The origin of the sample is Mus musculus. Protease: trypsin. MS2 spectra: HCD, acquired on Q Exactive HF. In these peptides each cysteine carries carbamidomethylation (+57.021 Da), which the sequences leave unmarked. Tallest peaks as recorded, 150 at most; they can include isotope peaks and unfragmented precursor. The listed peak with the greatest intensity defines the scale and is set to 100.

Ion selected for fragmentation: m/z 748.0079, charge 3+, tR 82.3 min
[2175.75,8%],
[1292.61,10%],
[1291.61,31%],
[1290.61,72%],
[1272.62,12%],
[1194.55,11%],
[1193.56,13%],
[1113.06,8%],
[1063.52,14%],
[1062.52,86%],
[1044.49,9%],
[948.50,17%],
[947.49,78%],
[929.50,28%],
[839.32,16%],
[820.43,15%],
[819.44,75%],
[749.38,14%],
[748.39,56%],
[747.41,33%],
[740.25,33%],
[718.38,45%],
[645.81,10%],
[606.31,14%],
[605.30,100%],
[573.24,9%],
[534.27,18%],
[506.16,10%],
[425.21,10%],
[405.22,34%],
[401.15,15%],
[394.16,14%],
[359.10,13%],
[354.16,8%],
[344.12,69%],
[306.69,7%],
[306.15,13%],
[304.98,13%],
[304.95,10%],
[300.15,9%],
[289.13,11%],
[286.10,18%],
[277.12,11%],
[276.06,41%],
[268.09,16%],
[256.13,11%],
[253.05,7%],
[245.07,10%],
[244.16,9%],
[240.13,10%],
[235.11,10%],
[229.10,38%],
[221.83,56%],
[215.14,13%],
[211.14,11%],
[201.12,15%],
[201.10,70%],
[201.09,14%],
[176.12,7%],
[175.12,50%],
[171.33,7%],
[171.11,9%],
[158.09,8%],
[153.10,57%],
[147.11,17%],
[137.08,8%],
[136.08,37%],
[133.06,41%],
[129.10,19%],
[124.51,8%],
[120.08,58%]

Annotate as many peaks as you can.
175.12 y1+ +R | 405.22 y3+ +VM | 534.27 y4+ +E | 605.30 y5+ +A | 718.38 y6+ +L | 819.44 y7+ +T | 947.49 y9+ +GA | 1062.52 y10+ +D | 1193.56 y11+ +M | 1290.61 y12+ +P | 645.81 y12++ | 276.06 b2+ +DC | 506.16 b4+ +TE | 740.25 b6+ +YA | 839.32 b7+ +V | 158.09 y1-NH3+ | 289.13 y2-NH3+ | 359.10 b3-H2O+ | 171.11 int AV | 201.09 int AE | 201.10 int PM-CO | 215.14 int TL | 229.10 int PM | 235.11 int YA | 300.15 int AEV | 344.12 int PMD | 394.16 int TEY | 136.08 immonium Y | 137.08 immonium Y 13C | 176.12 y1+ 13C | 606.31 y5+ 13C | 820.43 y7+ 13C | 948.50 y9+ 13C | 1063.52 y10+ 13C | 1291.61 y12+ 13C | 1292.61 y12+ 13C2

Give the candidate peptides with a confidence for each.
DCTEYAVLPMDGATLAEVMR
Confidence: firm
Other candidates: -

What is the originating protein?
Clustered mitochondria protein homolog (Cluh, Q5SW19), residues 763 to 782.

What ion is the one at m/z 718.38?
m/z 718.38, ion y6+, the last 6 residues (LAEVMR), charge 1+.